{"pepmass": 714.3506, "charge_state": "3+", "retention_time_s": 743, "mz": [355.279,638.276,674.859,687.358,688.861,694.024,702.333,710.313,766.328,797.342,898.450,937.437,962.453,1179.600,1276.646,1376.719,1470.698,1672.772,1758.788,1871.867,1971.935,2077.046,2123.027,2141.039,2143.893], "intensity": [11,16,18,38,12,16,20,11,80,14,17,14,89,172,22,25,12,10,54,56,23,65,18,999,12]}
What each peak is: y_5 at 638.276; y_7 +GA at 766.328; y_9 +PV at 962.453; y_16 at 1758.788; y_17 +I at 1871.867; b_11 at 1179.600; b_12 +P at 1276.646; y_7-64 at 702.333; y_9-64 at 898.450; y_14-64 at 1470.698; p at 2141.039
Best candidate: VAVISHDDKVDPVGAC[+57.0215]VGM[+15.9949]R 90%
Formula: C89H149N27O30S2; Calculated mass: 2140.0405 Da; Mass error: -4.9 ppm; Bonds covered: 6 of 19; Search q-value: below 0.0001; Organism: Akkermansia muciniphila; Residues the ladder does not order: V1-V3, S5-D11, G14-A15, C16-R20

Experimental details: The sample comes from Akkermansia muciniphila ATCC BAA-835. The sample: strain: ATCC BAA-835; treatment: monoculture; medium: BHI base medium; material: cell pellet; time: 24 h. Enzymatic digestion was performed using trypsin. Acquisition instrument: timsTOF Pro.